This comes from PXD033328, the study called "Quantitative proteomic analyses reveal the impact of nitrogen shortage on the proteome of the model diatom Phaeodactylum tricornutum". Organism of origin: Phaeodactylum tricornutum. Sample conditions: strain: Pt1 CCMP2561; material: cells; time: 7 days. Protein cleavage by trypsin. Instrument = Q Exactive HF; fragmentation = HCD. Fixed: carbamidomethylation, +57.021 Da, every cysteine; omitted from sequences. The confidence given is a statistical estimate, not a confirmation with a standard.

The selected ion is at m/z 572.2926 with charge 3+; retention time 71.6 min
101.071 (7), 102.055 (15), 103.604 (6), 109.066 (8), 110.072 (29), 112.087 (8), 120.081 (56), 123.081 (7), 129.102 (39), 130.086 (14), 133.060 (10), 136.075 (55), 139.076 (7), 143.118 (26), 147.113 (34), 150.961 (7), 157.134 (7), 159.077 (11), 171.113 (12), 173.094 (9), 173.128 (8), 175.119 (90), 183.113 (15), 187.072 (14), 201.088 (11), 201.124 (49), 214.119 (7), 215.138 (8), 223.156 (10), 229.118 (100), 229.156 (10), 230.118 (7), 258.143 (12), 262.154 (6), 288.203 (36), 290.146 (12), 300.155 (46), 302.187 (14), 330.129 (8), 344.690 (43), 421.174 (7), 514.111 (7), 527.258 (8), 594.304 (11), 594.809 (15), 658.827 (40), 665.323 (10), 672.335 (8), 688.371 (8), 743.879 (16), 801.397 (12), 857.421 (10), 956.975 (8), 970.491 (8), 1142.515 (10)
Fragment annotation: y1 +R = 175.119, y2 +D = 290.146, y5 +LRE = 688.371, y5 2+ = 344.690, y10 2+ = 594.304, y11 2+ +E = 658.827, y13 2+ +AV = 743.879, y14 2+ +D = 801.397, b2 +LD = 229.118, b3 +A = 300.155, y8-NH3 = 970.491, a2 = 201.124, internal AV-CO = 143.118, internal DA-CO = 159.077, internal AV = 171.113, internal EA-CO = 173.094, internal DA = 187.072, internal EA = 201.088, internal EAE = 330.129, immonium E = 102.055, immonium R-NH3 = 112.087, y10 2+ M+1 = 594.809
Match: LDAVEAELADLREDR
Assignment confidence: 0.99
Competing matches: -
Formula: C71H119N21O28
Calculated monoisotopic mass: 1713.8533 Da
Error: +1.5 ppm
Intensity explained: 54%
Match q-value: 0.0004